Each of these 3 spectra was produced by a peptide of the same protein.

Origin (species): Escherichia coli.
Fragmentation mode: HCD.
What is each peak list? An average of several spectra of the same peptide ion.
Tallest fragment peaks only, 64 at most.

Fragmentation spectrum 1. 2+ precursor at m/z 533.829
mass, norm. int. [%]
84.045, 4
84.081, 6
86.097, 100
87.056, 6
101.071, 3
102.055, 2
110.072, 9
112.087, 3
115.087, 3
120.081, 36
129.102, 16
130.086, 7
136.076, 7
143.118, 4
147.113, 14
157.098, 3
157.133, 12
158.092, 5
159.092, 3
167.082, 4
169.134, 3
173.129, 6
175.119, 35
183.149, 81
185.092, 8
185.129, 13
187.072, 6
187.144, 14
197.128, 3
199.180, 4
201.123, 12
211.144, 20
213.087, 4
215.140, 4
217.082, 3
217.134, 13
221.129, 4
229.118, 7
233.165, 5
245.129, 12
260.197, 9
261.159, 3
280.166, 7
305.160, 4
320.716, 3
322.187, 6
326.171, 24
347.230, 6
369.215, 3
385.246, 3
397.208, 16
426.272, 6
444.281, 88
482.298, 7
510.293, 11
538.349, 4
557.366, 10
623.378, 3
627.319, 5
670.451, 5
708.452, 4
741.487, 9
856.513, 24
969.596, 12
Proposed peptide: PLDALIPSLK
How sure: secure
Fragment annotation: y1+ at 147.113, y2+ at 260.197, y3+ at 347.230, y4+ at 444.281, y5+ at 557.366, y6+ at 670.451, y7+ at 741.487, y8+ at 856.513, y9+ at 969.596, b2+ at 211.144, b3+ at 326.171, b4+ at 397.208, b5+ at 510.293, b6+ at 623.378, y1-H2O+ at 129.102, y1-NH3+ at 130.086, y4-H2O+ at 426.272, a2+ at 183.149, a4+ at 369.215, a5+ at 482.298, internal PS-CO at 157.098, internal AL-CO at 157.133, internal PS-H2O at 167.082, internal SL-CO at 173.129, internal PS at 185.092, internal AL at 185.129, internal DA at 187.072, internal SL at 201.123, internal LD at 229.118, immonium K-NH3 at 84.081, immonium L/I at 86.097

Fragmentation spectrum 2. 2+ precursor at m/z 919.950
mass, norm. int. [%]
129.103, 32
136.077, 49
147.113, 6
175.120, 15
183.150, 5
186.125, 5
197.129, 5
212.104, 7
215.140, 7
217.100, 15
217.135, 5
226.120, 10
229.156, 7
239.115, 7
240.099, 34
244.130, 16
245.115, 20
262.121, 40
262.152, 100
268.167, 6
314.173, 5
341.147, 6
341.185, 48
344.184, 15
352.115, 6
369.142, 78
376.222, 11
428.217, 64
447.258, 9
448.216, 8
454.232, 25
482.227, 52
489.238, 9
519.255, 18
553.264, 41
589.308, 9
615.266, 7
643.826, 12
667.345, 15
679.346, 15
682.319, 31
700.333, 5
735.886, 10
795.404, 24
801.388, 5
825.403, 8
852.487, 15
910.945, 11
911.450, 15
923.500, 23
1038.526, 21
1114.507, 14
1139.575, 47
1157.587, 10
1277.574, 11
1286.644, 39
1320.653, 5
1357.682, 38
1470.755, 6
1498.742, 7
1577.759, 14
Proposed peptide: Q(-17.03)QEIAFTDKLYAADSR
How sure: secure
Fragment annotation: y1+ at 175.120, y2+ at 262.152, y4+ at 448.216, y5+ at 519.255, y6+ at 682.319, y7+ at 795.404, y8+ at 923.500, y9+ at 1038.526, y10+ at 1139.575, y11+ at 1286.644, y11++ at 643.826, y12+ at 1357.682, y12++ at 679.346, y13+ at 1470.755, y13++ at 735.886, b2+ at 240.099, b3+ at 369.142, b4+ at 482.227, b5+ at 553.264, b6+ at 700.333, b7+ at 801.388, b10+ at 1157.587, b11+ at 1320.653, b14+ at 1577.759, b3-NH3+ at 352.115, a2+ at 212.104, a3+ at 341.147, a4+ at 454.232, p-H2O++ at 910.945, internal DK at 244.130, internal EIA at 314.173, immonium Y at 136.077, p-H2O++ M+1 at 911.450

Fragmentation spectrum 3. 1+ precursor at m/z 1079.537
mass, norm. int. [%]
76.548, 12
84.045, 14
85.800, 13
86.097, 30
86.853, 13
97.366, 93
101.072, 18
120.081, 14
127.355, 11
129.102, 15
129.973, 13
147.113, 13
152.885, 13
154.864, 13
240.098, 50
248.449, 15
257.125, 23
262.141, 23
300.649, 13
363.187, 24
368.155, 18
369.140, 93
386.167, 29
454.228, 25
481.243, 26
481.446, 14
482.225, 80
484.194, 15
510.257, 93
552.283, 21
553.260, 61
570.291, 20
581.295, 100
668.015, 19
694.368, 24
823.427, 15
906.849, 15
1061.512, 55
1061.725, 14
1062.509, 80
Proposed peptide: QQEIAFTDK
How sure: secure
Fragment annotation: y1+ at 147.113, y2+ at 262.141, y3+ at 363.187, y4+ at 510.257, y5+ at 581.295, y6+ at 694.368, y7+ at 823.427, b2+ at 257.125, b3+ at 386.167, b5+ at 570.291, y1-H2O+ at 129.102, b4-H2O+ at 481.243, b4-NH3+ at 482.225, b5-H2O+ at 552.283, b5-NH3+ at 553.260, a1+ at 101.072, p-H2O+ at 1061.512, p-NH3+ at 1062.509, immonium E-H2O at 84.045, immonium L/I at 86.097, immonium F at 120.081

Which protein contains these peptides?
Histidine-binding periplasmic protein (hisJ, P0AEU0).

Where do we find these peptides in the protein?
PLDALIPSLK (73-82), QQEIAFTDK (100-108), QQEIAFTDKLYAADSR (100-115).

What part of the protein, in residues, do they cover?
26 of the 260 residues, or 10%.